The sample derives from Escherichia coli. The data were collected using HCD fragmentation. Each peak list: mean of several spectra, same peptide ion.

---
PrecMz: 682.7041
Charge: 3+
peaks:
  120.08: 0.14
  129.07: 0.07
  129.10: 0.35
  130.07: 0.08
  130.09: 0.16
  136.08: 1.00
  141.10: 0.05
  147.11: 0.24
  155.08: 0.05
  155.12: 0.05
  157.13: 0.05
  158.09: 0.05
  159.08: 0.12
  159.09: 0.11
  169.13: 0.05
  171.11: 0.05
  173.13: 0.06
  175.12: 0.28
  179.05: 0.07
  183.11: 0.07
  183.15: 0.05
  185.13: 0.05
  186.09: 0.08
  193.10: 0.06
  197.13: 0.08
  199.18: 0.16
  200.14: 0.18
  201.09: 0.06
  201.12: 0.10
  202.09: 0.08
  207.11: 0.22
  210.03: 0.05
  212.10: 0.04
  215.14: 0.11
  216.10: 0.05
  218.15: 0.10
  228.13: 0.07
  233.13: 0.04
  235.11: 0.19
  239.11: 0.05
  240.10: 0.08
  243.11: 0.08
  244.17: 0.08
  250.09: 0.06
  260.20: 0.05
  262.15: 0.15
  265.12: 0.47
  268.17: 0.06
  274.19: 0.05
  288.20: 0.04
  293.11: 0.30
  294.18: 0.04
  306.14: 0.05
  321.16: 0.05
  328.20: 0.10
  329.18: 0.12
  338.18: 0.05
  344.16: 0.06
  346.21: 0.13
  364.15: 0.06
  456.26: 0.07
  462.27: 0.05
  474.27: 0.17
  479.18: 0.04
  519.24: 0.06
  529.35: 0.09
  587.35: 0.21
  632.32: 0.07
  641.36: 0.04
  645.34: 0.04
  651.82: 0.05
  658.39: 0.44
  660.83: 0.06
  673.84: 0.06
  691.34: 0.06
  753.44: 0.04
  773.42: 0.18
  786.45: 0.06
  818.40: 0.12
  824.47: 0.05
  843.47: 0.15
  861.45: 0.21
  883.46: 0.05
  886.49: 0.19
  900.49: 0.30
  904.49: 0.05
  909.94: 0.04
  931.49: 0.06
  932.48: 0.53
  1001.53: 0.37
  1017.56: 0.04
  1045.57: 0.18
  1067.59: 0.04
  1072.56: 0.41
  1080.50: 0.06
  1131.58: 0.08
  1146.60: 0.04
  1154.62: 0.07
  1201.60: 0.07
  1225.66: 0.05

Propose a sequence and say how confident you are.
KGYINS[+27.9949]LGALTGGQALQQAK - 0.95

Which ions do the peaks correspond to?
  129.07 GA internal
  129.10 y1-H2O
  130.09 y1-NH3
  136.08 immonium Y
  147.11 y1
  157.13 AL-CO internal
  158.09 GQ-CO internal
  159.08 TG internal
  171.11 LG internal
  185.13 AL internal
  186.09 GQ internal
  197.13 LT-H2O internal
  200.14 y2-H2O
  201.12 y2-NH3
  215.14 LT internal
  216.10 TGG internal
  218.15 y2
  228.13 IN internal
  243.11 GGQ internal
  294.18 y5^2+
  328.20 y3-H2O
  329.18 y3-NH3
  344.16 TGGQ internal
  346.21 y3
  456.26 y4-H2O
  462.27 b4
  474.27 y4
  587.35 y5
  641.36 y6-NH3
  658.39 y6
  691.34 b6
  786.45 y7
  843.47 y8
  861.45 b8
  883.46 y9-NH3
  900.49 y9
  904.49 a9
  932.48 b9
  1001.53 y10
  1017.56 a10
  1045.57 b10
  1225.66 y13-NH3

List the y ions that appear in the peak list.
y1, y2, y3, y4, y5, y6, y7, y8, y9 and y10.

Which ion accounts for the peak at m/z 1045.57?
At m/z 1045.57: b10, corresponding to the first 10 residues (KGYINSLGAL), charge 1+.